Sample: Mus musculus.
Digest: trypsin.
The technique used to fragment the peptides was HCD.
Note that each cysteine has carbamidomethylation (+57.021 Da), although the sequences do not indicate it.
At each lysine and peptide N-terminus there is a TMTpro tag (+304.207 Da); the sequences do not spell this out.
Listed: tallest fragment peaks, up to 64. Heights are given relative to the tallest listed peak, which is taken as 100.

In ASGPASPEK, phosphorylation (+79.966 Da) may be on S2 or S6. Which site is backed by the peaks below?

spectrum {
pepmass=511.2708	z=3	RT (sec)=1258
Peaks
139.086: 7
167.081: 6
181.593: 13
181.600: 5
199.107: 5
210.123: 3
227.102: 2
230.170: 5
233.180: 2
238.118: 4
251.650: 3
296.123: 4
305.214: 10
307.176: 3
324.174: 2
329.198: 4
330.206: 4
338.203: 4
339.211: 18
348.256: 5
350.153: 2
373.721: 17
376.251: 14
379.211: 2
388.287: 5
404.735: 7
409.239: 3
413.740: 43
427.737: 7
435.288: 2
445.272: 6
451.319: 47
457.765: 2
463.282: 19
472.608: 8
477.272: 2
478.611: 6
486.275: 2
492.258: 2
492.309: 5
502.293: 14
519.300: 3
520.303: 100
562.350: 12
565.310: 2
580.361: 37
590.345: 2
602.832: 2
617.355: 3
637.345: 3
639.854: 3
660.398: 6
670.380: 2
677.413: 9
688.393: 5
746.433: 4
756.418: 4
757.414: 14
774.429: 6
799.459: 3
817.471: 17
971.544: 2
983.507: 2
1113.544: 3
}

site: S6 | peptide: ASGPAS(+79.97)PEK. The evidence from b2 at 463.282, b3 at 520.303 and b5 at 688.393 fits S6 and not S2.

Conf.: 99%
Peak labels: 199.107 -> int. PE-CO, 227.102 -> int. PE, 305.214 -> intact tag, 330.206 -> y3-H2O^2, 339.211 -> y3^2, 348.256 -> a1, 373.721 -> y4-H3PO4^2, 376.251 -> b1, 409.239 -> y5-H3PO4^2, 435.288 -> a2, 445.272 -> b2-H2O, 451.319 -> y1, 457.765 -> y6-H3PO4^2, 463.282 -> b2, 478.611 -> parent-H3PO4^3, 486.275 -> y7-H3PO4^2, 492.309 -> a3, 502.293 -> b3-H2O, 520.303 -> b3, 562.350 -> y2-H2O, 580.361 -> y2, 617.355 -> b4, 660.398 -> a5, 670.380 -> b5-H2O, 677.413 -> y3, 688.393 -> b5, 746.433 -> y4-H3PO4, 757.414 -> b6-H3PO4, 817.471 -> y5-H3PO4, 971.544 -> y7-H3PO4, 983.507 -> b8-H3PO4